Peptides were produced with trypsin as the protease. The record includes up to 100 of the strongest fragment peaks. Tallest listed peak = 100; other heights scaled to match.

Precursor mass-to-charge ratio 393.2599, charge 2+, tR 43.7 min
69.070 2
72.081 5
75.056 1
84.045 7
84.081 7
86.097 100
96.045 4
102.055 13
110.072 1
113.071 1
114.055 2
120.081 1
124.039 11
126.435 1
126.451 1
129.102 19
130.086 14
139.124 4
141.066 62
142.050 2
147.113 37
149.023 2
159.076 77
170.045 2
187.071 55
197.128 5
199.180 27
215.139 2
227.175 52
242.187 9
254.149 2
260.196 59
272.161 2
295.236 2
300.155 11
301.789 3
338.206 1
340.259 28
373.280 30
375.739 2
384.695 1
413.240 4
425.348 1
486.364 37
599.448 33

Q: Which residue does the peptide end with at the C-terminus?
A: Lysine (K)

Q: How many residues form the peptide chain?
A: 7 residues long.

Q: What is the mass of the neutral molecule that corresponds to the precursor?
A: Result 784.505 Da; calc: (m/z − 1.00728) × 2.

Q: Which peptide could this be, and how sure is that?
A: GEILILK (secure, 99%)

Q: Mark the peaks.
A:
147.113	y1 +K
260.196	y2 +L
373.280	y3 +I
486.364	y4 +L
599.448	y5 +I
187.071	b2 +GE
300.155	b3 +I
413.240	b4 +L
129.102	y1-H2O
130.086	y1-NH3
242.187	y2-H2O
159.076	a2
272.161	a3
199.180	internal-IL-CO
227.175	internal-IL
340.259	internal-ILI
84.045	imm(E-H2O)
84.081	imm(K-NH3)
86.097	imm(L/I)
102.055	imm(E)

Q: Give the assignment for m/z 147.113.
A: Peak at m/z 147.113, assigned y1: the last residue (K), charge 1+.

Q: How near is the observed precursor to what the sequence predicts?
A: Calculated m/z 393.2602 implies an error of -0.8 ppm.

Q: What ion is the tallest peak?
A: The signal at m/z 86.097 is annotated imm(L/I): the immonium ion of leucine or isoleucine.

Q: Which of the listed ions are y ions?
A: y1, y2, y3, y4 and y5.